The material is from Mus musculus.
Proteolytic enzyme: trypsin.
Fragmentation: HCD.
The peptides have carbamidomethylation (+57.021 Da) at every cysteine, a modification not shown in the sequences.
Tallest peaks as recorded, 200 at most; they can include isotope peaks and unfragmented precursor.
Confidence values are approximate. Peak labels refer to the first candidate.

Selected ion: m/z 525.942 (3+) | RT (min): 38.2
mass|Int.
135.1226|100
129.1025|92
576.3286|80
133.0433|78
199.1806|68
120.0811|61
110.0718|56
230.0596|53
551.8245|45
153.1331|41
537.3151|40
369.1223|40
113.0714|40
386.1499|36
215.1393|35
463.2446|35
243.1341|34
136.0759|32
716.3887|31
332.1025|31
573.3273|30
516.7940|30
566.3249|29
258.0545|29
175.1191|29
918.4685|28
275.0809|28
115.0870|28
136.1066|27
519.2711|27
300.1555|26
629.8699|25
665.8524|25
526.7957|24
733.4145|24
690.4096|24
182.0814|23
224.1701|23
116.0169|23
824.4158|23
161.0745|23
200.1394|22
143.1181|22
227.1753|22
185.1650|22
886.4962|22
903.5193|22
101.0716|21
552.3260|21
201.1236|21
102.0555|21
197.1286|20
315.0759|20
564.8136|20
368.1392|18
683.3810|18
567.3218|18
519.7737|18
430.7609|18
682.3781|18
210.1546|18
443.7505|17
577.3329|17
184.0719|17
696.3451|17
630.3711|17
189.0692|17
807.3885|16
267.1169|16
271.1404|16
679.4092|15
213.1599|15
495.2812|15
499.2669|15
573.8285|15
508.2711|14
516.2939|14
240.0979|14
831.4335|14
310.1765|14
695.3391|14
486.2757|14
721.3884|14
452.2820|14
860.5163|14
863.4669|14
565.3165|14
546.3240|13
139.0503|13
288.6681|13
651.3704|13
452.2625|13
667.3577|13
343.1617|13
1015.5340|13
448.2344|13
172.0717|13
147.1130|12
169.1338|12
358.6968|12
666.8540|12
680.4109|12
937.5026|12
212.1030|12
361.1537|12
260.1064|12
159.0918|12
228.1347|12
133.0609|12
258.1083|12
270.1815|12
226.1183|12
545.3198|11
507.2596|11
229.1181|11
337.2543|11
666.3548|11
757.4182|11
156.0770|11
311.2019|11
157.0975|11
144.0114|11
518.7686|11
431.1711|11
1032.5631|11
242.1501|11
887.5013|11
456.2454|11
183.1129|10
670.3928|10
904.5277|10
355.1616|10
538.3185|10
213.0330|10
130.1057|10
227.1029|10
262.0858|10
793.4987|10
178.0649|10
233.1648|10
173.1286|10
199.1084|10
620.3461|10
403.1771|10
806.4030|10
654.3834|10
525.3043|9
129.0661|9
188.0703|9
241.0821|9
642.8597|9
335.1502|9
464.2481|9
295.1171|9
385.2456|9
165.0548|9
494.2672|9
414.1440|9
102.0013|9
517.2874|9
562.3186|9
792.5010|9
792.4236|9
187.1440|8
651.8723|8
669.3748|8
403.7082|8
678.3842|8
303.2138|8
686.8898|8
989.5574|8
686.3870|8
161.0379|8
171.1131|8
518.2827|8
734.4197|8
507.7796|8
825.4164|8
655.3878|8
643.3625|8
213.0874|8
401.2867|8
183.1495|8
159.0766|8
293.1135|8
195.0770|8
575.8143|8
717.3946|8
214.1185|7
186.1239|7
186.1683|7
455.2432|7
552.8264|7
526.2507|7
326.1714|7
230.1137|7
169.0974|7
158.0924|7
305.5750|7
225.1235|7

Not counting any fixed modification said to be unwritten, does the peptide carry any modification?
Yes, it bears citrullination on R9.

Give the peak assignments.
y1+ (147.1130) | y2+ (303.2138) | y3+ (463.2446) | y4+ (576.3286) | y4++ (288.6681) | y5+ (733.4145) | y7+ (903.5193) | y7++ (452.2625) | y8+ (1032.5631) | y9++ (573.3273) | y11++ (651.3704) | b2+ (275.0809) | b3+ (332.1025) | b4+ (431.1711) | y1-H2O+ (129.1025) | y5-NH3+ (716.3887) | y5-NH3++ (358.6968) | y7-NH3+ (886.4962) | y7-NH3++ (443.7505) | y8-NH3+ (1015.5340) | y8-H2O++ (507.7796) | y8-NH3++ (508.2711) | y9-NH3++ (564.8136) | y11-NH3++ (642.8597) | b2-NH3+ (258.0545) | b3-NH3+ (315.0759) | b4-NH3+ (414.1440) | a1+ (133.0433) | a4+ (403.1771) | int(GVL) (270.1815) | int(NGV) (271.1404) | int(LEG) (300.1555) | E immonium (102.0555) | y1-H2O+ iso1 (130.1057) | y3+ iso1 (464.2481) | y9-NH3++ iso1 (565.3165) | y9++ iso1 (573.8285) | y4+ iso1 (577.3329) | y11-NH3++ iso1 (643.3625) | y11++ iso1 (651.8723) | y5-NH3+ iso1 (717.3946) | y5+ iso1 (734.4197) | y7-NH3+ iso1 (887.5013) | y7+ iso1 (904.5277)

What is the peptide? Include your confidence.
  CNGVLEGIR[Deamidated]ICRK | probable

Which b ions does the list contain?
b2, b3 and b4.

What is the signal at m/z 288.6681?
For m/z 288.6681, the assignment is y4++: the last 4 residues (ICRK), charge 2+.

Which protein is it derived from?
Myosin-2 (Myh2, G3UW82), residues 702 to 714 (other genes whose proteins hold it: 7).